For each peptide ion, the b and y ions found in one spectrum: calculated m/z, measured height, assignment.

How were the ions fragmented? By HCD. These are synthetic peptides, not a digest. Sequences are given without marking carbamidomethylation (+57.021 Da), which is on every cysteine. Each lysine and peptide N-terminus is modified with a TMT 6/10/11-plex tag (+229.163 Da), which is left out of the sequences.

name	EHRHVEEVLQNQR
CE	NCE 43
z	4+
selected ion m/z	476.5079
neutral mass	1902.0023
175.1190 Th / 18 "y1"
263.8154 Th / 2 "b4^3"
303.1775 Th / 8 "y2"
326.6901 Th / 8 "b3^2"
339.8524 Th / 6 "b6^3"
359.2128 Th / 9 "b1"
382.8666 Th / 5 "b7^3"
395.2195 Th / 22 "b4^2"
417.2205 Th / 28 "y3"
444.7537 Th / 12 "b5^2"
509.2750 Th / 55 "b6^2"
545.2791 Th / 36 "y4"
573.7963 Th / 100 "b7^2"
623.3305 Th / 13 "b8^2"
652.3728 Th / 5 "b3"
658.3631 Th / 11 "y5"
679.8726 Th / 1 "b9^2"
1146.5853 Th / 1 "b7"
$$$$

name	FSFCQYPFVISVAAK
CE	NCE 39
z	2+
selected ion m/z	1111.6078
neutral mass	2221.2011
376.2757 Th / 94 "y1"
377.2386 Th / 62 "b1"
447.3128 Th / 72 "y2"
464.2707 Th / 62 "b2"
518.3500 Th / 83 "y3"
611.3391 Th / 41 "b3"
617.4184 Th / 26 "y4"
704.4504 Th / 65 "y5"
771.3697 Th / 51 "b4"
817.5345 Th / 35 "y6"
899.4283 Th / 100 "b5"
916.6029 Th / 12 "y7"
1062.4916 Th / 66 "b6"
1160.7241 Th / 44 "y9"
1306.6128 Th / 11 "b8"
1323.7874 Th / 4 "y10"
1405.6812 Th / 6 "b9"
1518.7653 Th / 3 "b10"
1611.8766 Th / 1 "y12"
$$$$

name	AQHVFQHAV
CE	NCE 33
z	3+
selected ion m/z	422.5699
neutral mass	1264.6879
118.0863 Th / 13 "y1"
189.1234 Th / 18 "y2"
283.6660 Th / 79 "b3^2"
301.2073 Th / 21 "b1"
326.1823 Th / 31 "y3"
333.2003 Th / 60 "b4^2"
406.7345 Th / 42 "b5^2"
419.2219 Th / 2 "y7^2"
429.2659 Th / 100 "b2"
454.2408 Th / 3 "y4"
470.7637 Th / 65 "b6^2"
539.2932 Th / 10 "b7^2"
566.3248 Th / 69 "b3"
574.8118 Th / 2 "b8^2"
601.3093 Th / 14 "y5"
665.3932 Th / 16 "b4"
700.3777 Th / 5 "y6"
812.4617 Th / 14 "b5"
940.5202 Th / 16 "b6"
$$$$

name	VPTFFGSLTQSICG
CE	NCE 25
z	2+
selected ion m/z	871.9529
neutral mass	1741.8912
236.0699 Th / 100 "y2"
329.2386 Th / 33 "b1"
349.1540 Th / 9 "y3"
674.4075 Th / 11 "b4"
821.4759 Th / 15 "b5"
965.5294 Th / 21 "b7"
1078.6134 Th / 40 "b8"
1179.6611 Th / 21 "b9"
1307.7197 Th / 19 "b10"
1394.7517 Th / 20 "b11"
1507.8358 Th / 34 "b12"
$$$$

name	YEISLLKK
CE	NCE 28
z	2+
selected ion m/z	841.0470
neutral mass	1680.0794
376.2757 Th / 82 "y1"
393.2336 Th / 56 "b1"
480.3545 Th / 13 "y4^2"
522.2761 Th / 100 "b2"
523.8705 Th / 19 "y5^2"
580.4125 Th / 47 "y6^2"
635.3602 Th / 74 "b3"
644.9338 Th / 24 "y7^2"
653.4128 Th / 46 "b7^2"
733.5336 Th / 67 "y2"
835.4763 Th / 46 "b5"
846.6177 Th / 63 "y3"
948.5604 Th / 39 "b6"
959.7018 Th / 24 "y4"
1046.7338 Th / 66 "y5"
1159.8179 Th / 39 "y6"
1305.8182 Th / 32 "b7"
$$$$

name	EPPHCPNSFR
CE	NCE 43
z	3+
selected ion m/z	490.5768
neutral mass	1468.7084
175.1190 Th / 14 "y1"
310.6612 Th / 1 "y5^2"
322.1874 Th / 4 "y2"
345.6923 Th / 6 "b4^2"
359.2128 Th / 89 "b1"
409.2194 Th / 5 "y3"
425.7076 Th / 1 "b5^2"
456.2656 Th / 100 "b2"
523.2623 Th / 8 "y4"
553.3184 Th / 6 "b3"
620.3151 Th / 33 "y5"
690.3773 Th / 4 "b4"
780.3458 Th / 10 "y6"
917.4047 Th / 2 "y7"
$$$$

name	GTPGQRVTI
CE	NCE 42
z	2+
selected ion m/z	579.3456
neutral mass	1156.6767
132.1019 Th / 7 "y1"
233.1496 Th / 26 "y2"
287.1917 Th / 26 "b1"
385.7296 Th / 3 "y7^2"
388.2393 Th / 100 "b2"
413.7403 Th / 64 "b6^2"
463.2745 Th / 8 "b7^2"
488.3191 Th / 6 "y4"
513.7983 Th / 14 "b8^2"
542.3136 Th / 38 "b4"
616.3777 Th / 1 "y5"
670.3721 Th / 26 "b5"
673.3992 Th / 4 "y6"
770.4519 Th / 36 "y7"
826.4733 Th / 2 "b6"
871.4996 Th / 5 "y8"
$$$$

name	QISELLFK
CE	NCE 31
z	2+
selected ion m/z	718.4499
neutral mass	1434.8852
358.2288 Th / 100 "b1"
376.2757 Th / 72 "y1"
471.3128 Th / 68 "b2"
523.3442 Th / 66 "y2"
558.3448 Th / 28 "b3"
636.4282 Th / 52 "y3"
687.3875 Th / 64 "b4"
749.5123 Th / 50 "y4"
800.4716 Th / 53 "b5"
878.5549 Th / 24 "y5"
913.5556 Th / 80 "b6"
965.5869 Th / 89 "y6"
1060.6240 Th / 55 "b7"
1078.6710 Th / 93 "y7"
$$$$